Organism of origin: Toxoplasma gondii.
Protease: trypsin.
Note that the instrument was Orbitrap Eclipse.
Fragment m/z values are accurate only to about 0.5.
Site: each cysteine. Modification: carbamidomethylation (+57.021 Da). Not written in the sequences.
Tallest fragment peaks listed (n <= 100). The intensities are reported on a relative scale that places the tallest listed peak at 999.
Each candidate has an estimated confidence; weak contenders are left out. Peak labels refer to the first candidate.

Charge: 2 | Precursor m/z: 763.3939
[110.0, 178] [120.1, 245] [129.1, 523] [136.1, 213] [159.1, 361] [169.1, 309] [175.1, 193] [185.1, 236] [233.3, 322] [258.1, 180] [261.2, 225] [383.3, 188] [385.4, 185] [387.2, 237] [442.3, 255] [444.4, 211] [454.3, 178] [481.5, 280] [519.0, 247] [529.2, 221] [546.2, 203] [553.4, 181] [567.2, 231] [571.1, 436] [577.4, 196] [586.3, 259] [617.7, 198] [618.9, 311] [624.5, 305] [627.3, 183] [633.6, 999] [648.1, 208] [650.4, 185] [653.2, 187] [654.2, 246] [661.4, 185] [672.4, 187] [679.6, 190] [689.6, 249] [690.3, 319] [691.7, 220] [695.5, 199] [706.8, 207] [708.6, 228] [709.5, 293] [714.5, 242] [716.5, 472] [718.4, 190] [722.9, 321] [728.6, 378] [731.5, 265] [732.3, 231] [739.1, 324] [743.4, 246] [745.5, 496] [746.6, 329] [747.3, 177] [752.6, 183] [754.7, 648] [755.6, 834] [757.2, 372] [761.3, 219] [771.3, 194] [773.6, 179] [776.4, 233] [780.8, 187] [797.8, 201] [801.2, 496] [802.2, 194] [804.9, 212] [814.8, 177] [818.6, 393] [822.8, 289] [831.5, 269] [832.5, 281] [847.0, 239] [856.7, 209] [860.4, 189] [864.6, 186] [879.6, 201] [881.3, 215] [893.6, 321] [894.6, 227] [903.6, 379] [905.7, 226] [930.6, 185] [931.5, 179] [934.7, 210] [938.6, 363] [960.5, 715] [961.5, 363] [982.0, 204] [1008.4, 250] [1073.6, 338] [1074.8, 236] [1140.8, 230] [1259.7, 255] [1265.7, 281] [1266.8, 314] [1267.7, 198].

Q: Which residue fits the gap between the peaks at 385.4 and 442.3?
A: The peaks are 56.9 apart, matching glycine (G) with residue mass 57.0.

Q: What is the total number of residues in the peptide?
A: Residues: 14.

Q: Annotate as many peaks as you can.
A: y1+ +R = 175.1, y3+ +PI = 385.4, y4+ +G = 442.3, y6+ +HE = 708.6, y8+ +NA = 893.6, y9+ +D = 1008.4, y12+ +GSL = 1265.7, y13++ +L = 690.3, b2+ +FL = 261.2, b8+ = 818.6, y5-H2O+ = 553.4, a2+ = 233.3, y12++ or b6+ = 633.6, precursor-H2O++ = 754.7, H immonium = 110.0, y8+ isotope = 894.6

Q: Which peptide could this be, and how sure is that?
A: FLGSLDNAHEGPIR
Estimated probability: 0.99
Next best: -

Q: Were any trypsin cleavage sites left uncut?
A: None present.

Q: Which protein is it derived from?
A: WD domain, G-beta repeat-containing protein (TGME49_269770, S8F1A6), residues 429 to 442.

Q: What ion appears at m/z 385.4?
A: The m/z 385.4 peak is y3+, meaning the last 3 residues (PIR), charge 1+.